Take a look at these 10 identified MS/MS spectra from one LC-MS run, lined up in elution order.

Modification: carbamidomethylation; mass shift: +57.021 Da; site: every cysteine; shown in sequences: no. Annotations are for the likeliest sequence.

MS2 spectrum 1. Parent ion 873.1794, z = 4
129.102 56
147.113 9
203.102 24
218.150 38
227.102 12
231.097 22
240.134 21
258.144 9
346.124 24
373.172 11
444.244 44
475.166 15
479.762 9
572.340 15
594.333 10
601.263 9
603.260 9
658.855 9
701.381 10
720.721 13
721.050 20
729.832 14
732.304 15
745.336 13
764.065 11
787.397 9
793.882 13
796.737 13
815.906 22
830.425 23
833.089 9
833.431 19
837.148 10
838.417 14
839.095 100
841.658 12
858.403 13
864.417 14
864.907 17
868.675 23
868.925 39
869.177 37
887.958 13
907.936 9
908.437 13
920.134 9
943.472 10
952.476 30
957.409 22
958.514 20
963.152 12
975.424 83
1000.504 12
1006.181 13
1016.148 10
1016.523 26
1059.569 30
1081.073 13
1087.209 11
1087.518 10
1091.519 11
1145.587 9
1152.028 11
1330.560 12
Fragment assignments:
m/z 147.113: y1
m/z 218.150: y2
m/z 444.244: y4
m/z 572.340: y5
m/z 701.381: y6
m/z 830.425: y7
m/z 958.514: y8
m/z 479.762: y8^2
m/z 1059.569: y9
m/z 594.333: y10^2
m/z 658.855: y11^2
m/z 838.417: y14^2
m/z 887.958: y15^2
m/z 952.476: y16^2
m/z 1016.523: y17^2
m/z 720.721: y18^3
m/z 839.095: y21^3
m/z 920.134: y23^3
m/z 963.152: y24^3
m/z 1087.209: y27^3
m/z 231.097: b2
m/z 346.124: b3
m/z 475.166: b4
m/z 603.260: b5
m/z 732.304: b6
m/z 975.424: b8
m/z 601.263: b10^2
m/z 1330.560: b11
m/z 729.832: b12^2
m/z 793.882: b13^2
m/z 858.403: b14^2
m/z 907.936: b15^2
m/z 1152.028: b19^2
m/z 1016.148: b25^3
m/z 1091.519: b27^3
m/z 129.102: y1-H2O
m/z 943.472: y16-H2O^2
m/z 957.409: b8-H2O
m/z 203.102: a2
m/z 868.675: precursor-H2O^4
m/z 868.925: precursor-NH3^4
m/z 227.102: internal PE
m/z 240.134: internal EK-H2O
m/z 258.144: internal EK
m/z 373.172: internal DEK
m/z 721.050: y18^3+i
m/z 869.177: precursor-NH3^4+i
m/z 908.437: b15^2+i
Match: TEDEKEKDPEEKKEVTEEEKTKEEKPEAK (0.99)

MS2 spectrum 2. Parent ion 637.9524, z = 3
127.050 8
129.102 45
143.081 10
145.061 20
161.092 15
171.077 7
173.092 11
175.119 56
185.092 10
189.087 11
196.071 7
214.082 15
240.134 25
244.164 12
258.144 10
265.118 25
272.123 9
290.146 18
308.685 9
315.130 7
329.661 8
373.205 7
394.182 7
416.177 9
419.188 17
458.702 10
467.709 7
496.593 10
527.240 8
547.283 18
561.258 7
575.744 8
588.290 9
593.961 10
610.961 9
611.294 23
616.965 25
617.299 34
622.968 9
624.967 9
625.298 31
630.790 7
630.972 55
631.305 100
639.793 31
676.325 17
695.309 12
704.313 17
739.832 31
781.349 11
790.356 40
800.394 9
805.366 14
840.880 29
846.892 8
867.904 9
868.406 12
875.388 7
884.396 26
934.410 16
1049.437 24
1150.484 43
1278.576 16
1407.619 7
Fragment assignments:
m/z 175.119: y1
m/z 290.146: y2
m/z 419.188: y3
m/z 547.283: y4
m/z 676.325: y5
m/z 805.366: y6
m/z 934.410: y7
m/z 467.709: y7^2
m/z 1049.437: y8
m/z 1150.484: y9
m/z 575.744: y9^2
m/z 1278.576: y10
m/z 639.793: y10^2
m/z 1407.619: y11
m/z 704.313: y11^2
m/z 739.832: y12^2
m/z 790.356: y13^2
m/z 527.240: y13^3
m/z 840.880: y14^2
m/z 884.396: y15^2
m/z 145.061: b1
m/z 329.661: y5-H2O^2
m/z 394.182: y6-H2O^2
m/z 458.702: y7-H2O^2
m/z 630.790: y10-H2O^2
m/z 695.309: y11-H2O^2
m/z 781.349: y13-H2O^2
m/z 875.388: y15-H2O^2
m/z 214.082: b2-H2O
m/z 315.130: b3-H2O
m/z 416.177: b4-H2O
m/z 161.092: internal ST-CO
m/z 171.077: internal ST-H2O
m/z 173.092: internal TA
m/z 189.087: internal ST
m/z 240.134: internal EK-H2O
m/z 258.144: internal EK
Match: [+43.0058]-TSTTAEKTDEEEKEDR (0.99)

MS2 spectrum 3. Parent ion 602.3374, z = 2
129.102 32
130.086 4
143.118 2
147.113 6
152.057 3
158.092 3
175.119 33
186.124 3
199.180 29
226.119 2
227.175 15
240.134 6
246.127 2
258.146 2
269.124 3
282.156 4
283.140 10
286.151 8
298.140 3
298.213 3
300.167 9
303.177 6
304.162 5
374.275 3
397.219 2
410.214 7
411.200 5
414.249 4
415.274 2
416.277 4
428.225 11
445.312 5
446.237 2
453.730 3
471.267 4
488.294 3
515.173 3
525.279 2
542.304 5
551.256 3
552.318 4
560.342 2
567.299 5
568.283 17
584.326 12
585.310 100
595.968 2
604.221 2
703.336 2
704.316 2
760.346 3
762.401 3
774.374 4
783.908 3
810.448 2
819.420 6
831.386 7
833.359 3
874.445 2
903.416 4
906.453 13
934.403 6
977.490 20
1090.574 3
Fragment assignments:
m/z 147.113: y1
m/z 374.275: y3
m/z 445.312: y4
m/z 560.342: y5
m/z 762.401: y7
m/z 819.420: y8
m/z 410.214: y8^2
m/z 906.453: y9
m/z 453.730: y9^2
m/z 977.490: y10
m/z 1090.574: y11
m/z 227.175: b2
m/z 298.213: b3
m/z 129.102: y1-H2O
m/z 130.086: y1-NH3
m/z 199.180: a2
Match: LLASGSDDAKVK (0.99)

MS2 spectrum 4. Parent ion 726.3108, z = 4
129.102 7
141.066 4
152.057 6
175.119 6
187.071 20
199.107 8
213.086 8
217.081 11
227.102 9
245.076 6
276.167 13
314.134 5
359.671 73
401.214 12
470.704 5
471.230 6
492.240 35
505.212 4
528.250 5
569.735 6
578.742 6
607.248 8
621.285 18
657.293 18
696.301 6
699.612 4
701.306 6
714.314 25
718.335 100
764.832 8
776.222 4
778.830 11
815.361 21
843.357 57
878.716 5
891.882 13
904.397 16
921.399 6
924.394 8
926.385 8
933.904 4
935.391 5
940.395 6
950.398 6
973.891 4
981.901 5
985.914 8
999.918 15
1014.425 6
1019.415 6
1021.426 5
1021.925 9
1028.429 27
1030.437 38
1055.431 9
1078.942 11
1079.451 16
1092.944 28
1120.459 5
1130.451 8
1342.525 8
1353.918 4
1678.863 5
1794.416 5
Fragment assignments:
m/z 175.119: y1
m/z 276.167: y2
m/z 492.240: y4
m/z 621.285: y5
m/z 718.335: y6
m/z 359.671: y6^2
m/z 904.397: y8
m/z 1120.459: y10
m/z 924.394: y16^2
m/z 981.901: y17^2
m/z 1030.437: y18^2
m/z 471.230: b5
m/z 528.250: b6
m/z 657.293: b7
m/z 714.314: b8
m/z 843.357: b9
m/z 470.704: b10^2
m/z 1055.431: b11
m/z 778.830: b15^2
m/z 891.882: b17^2
m/z 935.391: b18^2
m/z 999.918: b19^2
m/z 1028.429: b20^2
m/z 1092.944: b21^2
m/z 701.306: y6-NH3
m/z 1021.426: y18-H2O^2
m/z 1021.925: y18-NH3^2
m/z 696.301: b8-H2O
m/z 926.385: b18-H2O^2
m/z 1019.415: b20-H2O^2
m/z 815.361: a9
m/z 187.071: internal EG
m/z 199.107: internal EP-CO
m/z 213.086: internal PD
m/z 217.081: internal SE
m/z 227.102: internal EP
m/z 314.134: internal PES
Match: GGRAEGEGEPDSEREPESEGEPESETR (0.99)

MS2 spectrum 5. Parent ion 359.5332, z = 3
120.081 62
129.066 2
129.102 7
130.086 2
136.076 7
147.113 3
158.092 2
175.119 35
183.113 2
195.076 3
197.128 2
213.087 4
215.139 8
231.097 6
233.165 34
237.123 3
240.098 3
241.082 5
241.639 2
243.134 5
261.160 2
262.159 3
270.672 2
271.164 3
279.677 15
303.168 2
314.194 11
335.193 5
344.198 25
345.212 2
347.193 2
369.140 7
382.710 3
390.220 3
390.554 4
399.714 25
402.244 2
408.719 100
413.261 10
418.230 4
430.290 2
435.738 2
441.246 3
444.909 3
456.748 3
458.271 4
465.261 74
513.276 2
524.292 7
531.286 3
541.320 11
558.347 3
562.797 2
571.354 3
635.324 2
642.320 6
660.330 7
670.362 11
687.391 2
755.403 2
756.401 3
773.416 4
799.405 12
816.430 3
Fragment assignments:
m/z 175.119: y1
m/z 430.290: y3
m/z 558.347: y4
m/z 279.677: y4^2
m/z 687.391: y5
m/z 344.198: y5^2
m/z 816.430: y6
m/z 408.719: y6^2
m/z 465.261: y7^2
m/z 261.160: b2
m/z 158.092: y1-NH3
m/z 314.194: y2-NH3
m/z 413.261: y3-NH3
m/z 541.320: y4-NH3
m/z 271.164: y4-NH3^2
m/z 670.362: y5-NH3
m/z 335.193: y5-H2O^2
m/z 799.405: y6-NH3
m/z 399.714: y6-H2O^2
m/z 456.748: y7-NH3^2
m/z 233.165: a2
m/z 215.139: internal IE-CO
m/z 243.134: internal IE
m/z 513.276: internal EQVR
m/z 120.081: imm. F
Match: FIEEQVRR (0.99)

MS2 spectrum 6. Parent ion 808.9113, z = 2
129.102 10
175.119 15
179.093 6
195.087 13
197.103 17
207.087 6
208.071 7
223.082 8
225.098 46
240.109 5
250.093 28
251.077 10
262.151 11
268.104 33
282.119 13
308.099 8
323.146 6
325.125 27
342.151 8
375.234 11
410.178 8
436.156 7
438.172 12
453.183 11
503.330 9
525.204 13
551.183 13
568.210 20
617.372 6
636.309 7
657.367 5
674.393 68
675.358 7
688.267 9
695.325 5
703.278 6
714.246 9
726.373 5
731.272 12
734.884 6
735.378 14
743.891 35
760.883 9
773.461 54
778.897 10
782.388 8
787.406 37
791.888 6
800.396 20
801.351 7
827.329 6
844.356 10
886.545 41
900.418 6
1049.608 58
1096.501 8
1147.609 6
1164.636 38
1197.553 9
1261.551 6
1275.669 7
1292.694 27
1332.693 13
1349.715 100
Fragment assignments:
m/z 175.119: y1
m/z 262.151: y2
m/z 375.234: y3
m/z 503.330: y4
m/z 617.372: y5
m/z 674.393: y6
m/z 773.461: y7
m/z 886.545: y8
m/z 1049.608: y9
m/z 1164.636: y10
m/z 1292.694: y11
m/z 1349.715: y12
m/z 675.358: y12^2
m/z 743.891: y13^2
m/z 268.104: b2
m/z 325.125: b3
m/z 453.183: b4
m/z 568.210: b5
m/z 731.272: b6
m/z 844.356: b7
m/z 657.367: y6-NH3
m/z 1147.609: y10-NH3
m/z 1275.669: y11-NH3
m/z 1332.693: y12-NH3
m/z 734.884: y13-H2O^2
m/z 735.378: y13-NH3^2
m/z 250.093: b2-H2O
m/z 436.156: b4-NH3
m/z 551.183: b5-NH3
m/z 714.246: b6-NH3
m/z 827.329: b7-NH3
m/z 240.109: a2
m/z 703.278: a6
m/z 800.396: precursor-NH3^2
m/z 195.087: internal HG
m/z 323.146: internal HGQ
m/z 438.172: internal HGQD
Match: [+43.0058]-SHGQDYLVGNKLSR (0.99)

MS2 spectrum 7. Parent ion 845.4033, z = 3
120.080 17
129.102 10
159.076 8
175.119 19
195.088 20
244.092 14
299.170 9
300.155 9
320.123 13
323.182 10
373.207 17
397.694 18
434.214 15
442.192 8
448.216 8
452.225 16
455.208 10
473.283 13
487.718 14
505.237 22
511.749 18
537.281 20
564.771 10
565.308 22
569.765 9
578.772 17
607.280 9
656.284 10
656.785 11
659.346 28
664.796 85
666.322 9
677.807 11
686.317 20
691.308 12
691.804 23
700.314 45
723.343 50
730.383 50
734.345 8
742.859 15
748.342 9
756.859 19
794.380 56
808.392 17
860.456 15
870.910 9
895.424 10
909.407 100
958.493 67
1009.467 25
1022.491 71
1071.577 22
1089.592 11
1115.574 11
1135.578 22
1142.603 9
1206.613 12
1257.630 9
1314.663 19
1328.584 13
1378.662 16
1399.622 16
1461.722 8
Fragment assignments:
m/z 175.119: y1
m/z 537.281: y4
m/z 666.322: y5
m/z 723.343: y6
m/z 794.380: y7
m/z 397.694: y7^2
m/z 909.407: y8
m/z 455.208: y8^2
m/z 1022.491: y9
m/z 511.749: y9^2
m/z 1135.578: y10
m/z 1206.613: y11
m/z 1378.662: y13
m/z 195.088: b2
m/z 323.182: b3
m/z 452.225: b4
m/z 565.308: b5
m/z 808.392: b8
m/z 895.424: b9
m/z 448.216: b9^2
m/z 1009.467: b10
m/z 505.237: b10^2
m/z 578.772: b11^2
m/z 607.280: b12^2
m/z 1328.584: b13
m/z 664.796: b13^2
m/z 1399.622: b14
m/z 700.314: b14^2
m/z 756.859: b15^2
m/z 870.910: b17^2
m/z 473.283: y4-CH4SO
m/z 659.346: y6-CH4SO
m/z 730.383: y7-CH4SO
m/z 958.493: y9-CH4SO
m/z 1071.577: y10-CH4SO
m/z 1314.663: y13-CH4SO
m/z 1461.722: y14-CH4SO
m/z 434.214: b4-H2O
m/z 569.765: b11-H2O^2
m/z 656.284: b13-NH3^2
m/z 691.308: b14-H2O^2
m/z 691.804: b14-NH3^2
m/z 748.342: b15-NH3^2
m/z 244.092: internal GGE
m/z 300.155: internal ELG
m/z 320.123: internal FGD
m/z 120.080: imm. F
m/z 656.785: b13-NH3^2+i
Match: HGKELGGESNFGDALLDAGESM[+15.9949]KR (0.99)

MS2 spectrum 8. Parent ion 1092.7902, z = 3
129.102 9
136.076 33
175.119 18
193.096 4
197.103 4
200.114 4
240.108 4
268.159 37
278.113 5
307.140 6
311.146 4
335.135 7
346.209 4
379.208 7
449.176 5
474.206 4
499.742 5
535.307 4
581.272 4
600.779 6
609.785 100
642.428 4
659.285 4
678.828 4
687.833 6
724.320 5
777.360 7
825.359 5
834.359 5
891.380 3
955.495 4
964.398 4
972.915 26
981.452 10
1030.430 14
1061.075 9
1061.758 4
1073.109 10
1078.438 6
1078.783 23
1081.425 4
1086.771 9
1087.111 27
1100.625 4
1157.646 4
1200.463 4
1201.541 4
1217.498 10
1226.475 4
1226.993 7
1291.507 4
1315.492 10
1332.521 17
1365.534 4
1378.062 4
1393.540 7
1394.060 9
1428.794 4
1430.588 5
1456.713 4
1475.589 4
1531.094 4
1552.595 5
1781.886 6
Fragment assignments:
m/z 175.119: y1
m/z 379.208: y3
m/z 535.307: y4
m/z 268.159: y4^2
m/z 499.742: y9^2
m/z 581.272: y10^2
m/z 609.785: y11^2
m/z 724.320: y13^2
m/z 834.359: y15^2
m/z 891.380: y16^2
m/z 972.915: y17^2
m/z 1030.430: y18^2
m/z 1393.540: y26^2
m/z 200.114: b1
m/z 825.359: b8
m/z 1217.498: b12
m/z 1332.521: b13
m/z 777.360: y7-NH3
m/z 981.452: y9-NH3
m/z 1201.541: y11-NH3
m/z 600.779: y11-H2O^2
m/z 1430.588: y13-NH3
m/z 964.398: y17-NH3^2
m/z 240.108: b2-NH3
m/z 311.146: b3-NH3
m/z 474.206: b4-NH3
m/z 1200.463: b12-NH3
m/z 1315.492: b13-NH3
m/z 1086.771: precursor-H2O^3
m/z 1087.111: precursor-NH3^3
m/z 278.113: internal YN
m/z 335.135: internal YNG
m/z 449.176: internal NGYN
m/z 136.076: imm. Y
Match: [+43.0058]-RGAYGGGYGGYDDYNGYNDGYGFGSDRFGR (0.90)

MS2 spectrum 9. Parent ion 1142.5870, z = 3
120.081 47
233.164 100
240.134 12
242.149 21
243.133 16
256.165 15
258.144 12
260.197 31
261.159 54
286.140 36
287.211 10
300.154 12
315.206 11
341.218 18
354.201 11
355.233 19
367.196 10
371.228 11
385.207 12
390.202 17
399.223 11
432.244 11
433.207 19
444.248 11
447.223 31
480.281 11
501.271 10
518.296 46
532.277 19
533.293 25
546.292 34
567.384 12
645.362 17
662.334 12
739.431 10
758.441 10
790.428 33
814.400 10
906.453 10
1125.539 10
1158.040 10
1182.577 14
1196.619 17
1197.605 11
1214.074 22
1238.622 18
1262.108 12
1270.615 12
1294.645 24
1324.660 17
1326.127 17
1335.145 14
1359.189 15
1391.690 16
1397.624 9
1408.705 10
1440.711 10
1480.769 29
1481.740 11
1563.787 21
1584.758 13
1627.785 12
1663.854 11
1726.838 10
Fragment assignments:
m/z 260.197: y2
m/z 432.244: y4
m/z 533.293: y5
m/z 662.334: y6
m/z 790.428: y7
m/z 1196.619: y10
m/z 1324.660: y11
m/z 1480.769: y13
m/z 1627.785: y14
m/z 814.400: y14^2
m/z 1726.838: y15
m/z 1214.074: y21^2
m/z 1270.615: y22^2
m/z 1440.711: y25^2
m/z 261.159: b2
m/z 390.202: b3
m/z 447.223: b4
m/z 546.292: b5
m/z 645.362: b6
m/z 758.441: b7
m/z 258.144: y5-H2O^2
m/z 1563.787: y14-CH4SO
m/z 1238.622: y22-CH4SO^2
m/z 1262.108: y22-NH3^2
m/z 1326.127: y23-NH3^2
m/z 1481.740: y26-NH3^2
m/z 233.164: a2
m/z 518.296: a5
m/z 242.149: internal LQ
m/z 243.133: internal IE
m/z 256.165: internal GVV
m/z 286.140: internal EGV
m/z 300.154: internal IEG
m/z 341.218: internal VLQ
m/z 355.233: internal LQL
m/z 385.207: internal EGVV
m/z 399.223: internal IEGV
m/z 120.081: imm. F
Match: FIEGVVLQLLEEDDVVM[+15.9949]GVQYKDKETGDIK (0.99)

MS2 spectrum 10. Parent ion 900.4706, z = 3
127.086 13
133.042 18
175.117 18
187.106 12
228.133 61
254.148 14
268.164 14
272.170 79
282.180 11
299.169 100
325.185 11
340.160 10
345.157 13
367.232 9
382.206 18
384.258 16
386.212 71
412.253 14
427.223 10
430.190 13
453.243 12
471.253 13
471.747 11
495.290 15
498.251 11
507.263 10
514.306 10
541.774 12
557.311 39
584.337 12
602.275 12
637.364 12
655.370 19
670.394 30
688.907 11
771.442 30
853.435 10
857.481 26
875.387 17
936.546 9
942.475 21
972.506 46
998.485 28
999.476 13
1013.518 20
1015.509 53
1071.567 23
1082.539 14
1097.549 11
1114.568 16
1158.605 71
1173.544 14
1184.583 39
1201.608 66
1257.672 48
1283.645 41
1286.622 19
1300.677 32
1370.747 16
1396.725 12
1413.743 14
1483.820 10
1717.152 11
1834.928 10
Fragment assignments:
m/z 175.117: y1
m/z 272.170: y2
m/z 386.212: y3
m/z 557.311: y4
m/z 670.394: y5
m/z 771.442: y6
m/z 1015.509: y8
m/z 1114.568: y9
m/z 1201.608: y10
m/z 1300.677: y11
m/z 228.133: b2
m/z 299.169: b3
m/z 412.253: b4
m/z 584.337: b6
m/z 655.370: b7
m/z 942.475: b10
m/z 1013.518: b11
m/z 1173.544: b12
m/z 1286.622: b13
m/z 998.485: y8-NH3
m/z 1097.549: y9-NH3
m/z 1184.583: y10-NH3
m/z 1283.645: y11-NH3
m/z 1396.725: y12-NH3
m/z 495.290: b5-H2O
m/z 637.364: b7-H2O
m/z 853.435: b9-H2O
m/z 384.258: a4
m/z 187.106: internal VS
m/z 345.157: internal ACL
m/z 133.042: imm. C(cam)
Match: INALTAASEAACLIVSVDETIK[+43.0058]NPR (0.99)

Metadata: Sample source (organism): Homo sapiens. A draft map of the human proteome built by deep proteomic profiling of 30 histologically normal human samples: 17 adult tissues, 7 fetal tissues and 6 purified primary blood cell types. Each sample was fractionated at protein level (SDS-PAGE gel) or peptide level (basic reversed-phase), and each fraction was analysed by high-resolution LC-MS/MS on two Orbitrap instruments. The sample: clinical group: histologically normal; time: fetal; material: testis; extract: basic reversed-phase peptide fractionation; method: basic reversed-phase fractionation, LTQ Orbitrap Elite; fraction: 19. The protease here was trypsin. Which fragmentation method? HCD.